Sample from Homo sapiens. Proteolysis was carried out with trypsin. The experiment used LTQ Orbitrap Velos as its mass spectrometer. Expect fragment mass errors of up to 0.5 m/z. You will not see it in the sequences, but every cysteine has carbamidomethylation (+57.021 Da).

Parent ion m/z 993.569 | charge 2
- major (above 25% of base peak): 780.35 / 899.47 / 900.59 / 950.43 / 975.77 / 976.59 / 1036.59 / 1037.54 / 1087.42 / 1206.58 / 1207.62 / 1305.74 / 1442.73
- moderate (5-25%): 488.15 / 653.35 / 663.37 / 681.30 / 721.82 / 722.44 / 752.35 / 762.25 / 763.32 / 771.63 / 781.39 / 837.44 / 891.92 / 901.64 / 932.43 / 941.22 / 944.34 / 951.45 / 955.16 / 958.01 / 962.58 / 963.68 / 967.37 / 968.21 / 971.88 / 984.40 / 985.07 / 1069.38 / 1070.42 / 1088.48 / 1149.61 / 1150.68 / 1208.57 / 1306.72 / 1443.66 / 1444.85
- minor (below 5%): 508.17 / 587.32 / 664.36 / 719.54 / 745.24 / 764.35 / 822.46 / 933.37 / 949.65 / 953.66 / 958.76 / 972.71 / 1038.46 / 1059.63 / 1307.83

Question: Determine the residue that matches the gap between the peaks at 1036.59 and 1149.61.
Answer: The spacing comes out at 113.02. That corresponds to leucine or isoleucine (L/I), residue mass 113.08.

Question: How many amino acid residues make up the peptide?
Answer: 19 residues.

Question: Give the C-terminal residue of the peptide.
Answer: That is arginine (R).

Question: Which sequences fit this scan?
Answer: ANGTTVHVGIHPSKVVITR, probability 99%

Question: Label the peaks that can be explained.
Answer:
488.15 → y4
587.32 → y5
899.47 → y8
1036.59 → y9
1149.61 → y10
1206.58 → y11
1305.74 → y12
1442.73 → y13
721.82 → y13^2+
771.63 → y14^2+
958.01 → y18^2+
681.30 → b7
780.35 → b8
837.44 → b9
950.43 → b10
1087.42 → b11
891.92 → y17-18^2+
663.37 → b7-18
762.25 → b8-18
763.32 → b8-17
932.43 → b10-18
1070.42 → b11-17
752.35 → a8
984.40 → prec-18^2+
764.35 → b8-17 isotope
781.39 → b8 isotope
900.59 → y8 isotope
951.45 → b10 isotope
1037.54 → y9 isotope
1088.48 → b11 isotope
1150.68 → y10 isotope
1207.62 → y11 isotope
1306.72 → y12 isotope
1443.66 → y13 isotope

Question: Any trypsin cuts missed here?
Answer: Yes: after K14 (1 in all).

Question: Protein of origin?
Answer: Ribosomal protein uL24-like (RPL26L1, Q9UNX3), residues 90 to 108; number of other genes with the same peptide: 1.

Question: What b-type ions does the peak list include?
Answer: b7, b8, b9, b10 and b11.

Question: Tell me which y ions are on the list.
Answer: y4, y5, y8, y9, y10, y11, y12, y13, y14 and y18.